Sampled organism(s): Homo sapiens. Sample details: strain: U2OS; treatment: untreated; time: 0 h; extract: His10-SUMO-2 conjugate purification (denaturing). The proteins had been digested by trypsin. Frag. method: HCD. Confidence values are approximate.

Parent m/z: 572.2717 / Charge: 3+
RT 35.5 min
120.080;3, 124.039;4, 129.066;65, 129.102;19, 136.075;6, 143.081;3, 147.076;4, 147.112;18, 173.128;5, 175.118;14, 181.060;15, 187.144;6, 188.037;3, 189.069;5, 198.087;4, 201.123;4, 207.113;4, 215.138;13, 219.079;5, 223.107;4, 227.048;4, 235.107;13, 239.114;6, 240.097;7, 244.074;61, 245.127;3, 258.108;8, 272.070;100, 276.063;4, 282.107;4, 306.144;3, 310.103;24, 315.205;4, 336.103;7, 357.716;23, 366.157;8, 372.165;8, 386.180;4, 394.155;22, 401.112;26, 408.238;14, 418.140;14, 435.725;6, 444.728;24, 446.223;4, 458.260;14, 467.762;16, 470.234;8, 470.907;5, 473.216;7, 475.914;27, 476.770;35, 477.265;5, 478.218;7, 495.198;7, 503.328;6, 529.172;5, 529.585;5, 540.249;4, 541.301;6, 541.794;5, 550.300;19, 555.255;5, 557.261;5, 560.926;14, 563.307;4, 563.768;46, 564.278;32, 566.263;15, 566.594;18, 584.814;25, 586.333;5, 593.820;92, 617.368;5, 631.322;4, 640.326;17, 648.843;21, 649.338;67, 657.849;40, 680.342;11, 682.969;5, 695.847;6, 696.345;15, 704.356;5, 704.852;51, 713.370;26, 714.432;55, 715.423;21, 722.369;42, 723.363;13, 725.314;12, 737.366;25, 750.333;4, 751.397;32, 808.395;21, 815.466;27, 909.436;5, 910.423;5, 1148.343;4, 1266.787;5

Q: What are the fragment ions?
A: 120.080 -> imm(F), 129.102 -> y1-H2O, 147.112 -> y1, 173.128 -> internal SL-CO, 201.123 -> internal SL, 207.113 -> internal SF-CO, 235.107 -> internal SF, 239.114 -> internal HT, 240.097 -> internal EQ-H2O, 244.074 -> a2, 258.108 -> internal EQ, 272.070 -> b2, 357.716 -> y6²⁺, 372.165 -> internal SFH, 386.180 -> internal FHT, 401.112 -> b3, 408.238 -> y7²⁺, 418.140 -> internal C(cam)EQ, 467.762 -> y8-H2O²⁺, 473.216 -> internal SFHT, 476.770 -> y8²⁺, 503.328 -> y4, 529.172 -> b4, 541.301 -> y9-H2O²⁺, 541.794 -> y9-NH3²⁺, 550.300 -> y9²⁺, 566.263 -> prec-H2O³⁺, 566.594 -> prec-NH3³⁺, 584.814 -> y10-H2O²⁺, 593.820 -> y10²⁺, 617.368 -> y5, 648.843 -> y11-H2O²⁺, 649.338 -> y11-NH3²⁺, 657.849 -> y11²⁺, 713.370 -> y12-H2O²⁺, 714.432 -> y6, 722.369 -> y12²⁺, 815.466 -> y7

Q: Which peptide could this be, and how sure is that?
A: (pyro)-QC(cam)EQSFHTPNSLRK
Certainty: 99%

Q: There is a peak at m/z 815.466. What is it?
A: The peak at m/z 815.466 belongs to y7, i.e. the last 7 residues (TPNSLRK), charge 1+.

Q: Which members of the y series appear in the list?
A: y1, y4, y5, y6, y7, y8, y9, y10, y11 and y12.